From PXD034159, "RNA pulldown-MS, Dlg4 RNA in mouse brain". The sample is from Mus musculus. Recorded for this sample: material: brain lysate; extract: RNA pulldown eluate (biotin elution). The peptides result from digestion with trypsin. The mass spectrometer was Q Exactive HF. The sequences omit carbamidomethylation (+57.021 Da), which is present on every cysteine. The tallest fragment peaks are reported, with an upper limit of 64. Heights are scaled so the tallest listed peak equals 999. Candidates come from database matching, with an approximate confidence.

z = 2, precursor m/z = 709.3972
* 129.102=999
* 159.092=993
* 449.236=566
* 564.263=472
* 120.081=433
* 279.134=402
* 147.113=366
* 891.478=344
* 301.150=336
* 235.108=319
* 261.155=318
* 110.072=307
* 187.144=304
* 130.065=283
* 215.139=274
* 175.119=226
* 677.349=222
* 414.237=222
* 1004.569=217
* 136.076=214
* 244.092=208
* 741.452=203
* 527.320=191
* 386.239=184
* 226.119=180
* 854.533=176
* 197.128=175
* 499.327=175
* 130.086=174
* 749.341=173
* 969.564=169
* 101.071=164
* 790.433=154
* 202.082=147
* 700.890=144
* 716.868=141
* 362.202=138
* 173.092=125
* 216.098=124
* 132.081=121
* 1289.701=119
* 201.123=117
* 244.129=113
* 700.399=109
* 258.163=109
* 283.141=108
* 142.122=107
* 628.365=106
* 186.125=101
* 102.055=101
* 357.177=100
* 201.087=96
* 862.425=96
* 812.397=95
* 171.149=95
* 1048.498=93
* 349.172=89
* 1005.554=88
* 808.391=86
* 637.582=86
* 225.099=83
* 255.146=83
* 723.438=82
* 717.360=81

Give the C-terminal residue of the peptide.
Lysine (K).

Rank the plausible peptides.
KGDILTLLN[Deamidated]STNK (99%)

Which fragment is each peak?
129.102,y1-18
130.086,y1-17
147.113,y1
186.125,b2
244.129,y2-17
261.155,y2
283.141,b3-18
301.150,b3
362.202,y3
386.239,a4
414.237,b4
449.236,y4
499.327,a5
527.320,b5
564.263,y5
628.365,b6
677.349,y6
700.399,precursor-18^2
700.890,precursor-17^2
723.438,b7-18
741.452,b7
790.433,y7
854.533,b8
891.478,y8
969.564,b9
1004.569,y9
1289.701,y12

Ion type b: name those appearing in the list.
b2, b3, b4, b5, b6, b7, b8 and b9.

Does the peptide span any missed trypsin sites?
Yes; the enzyme missed 1, after K1.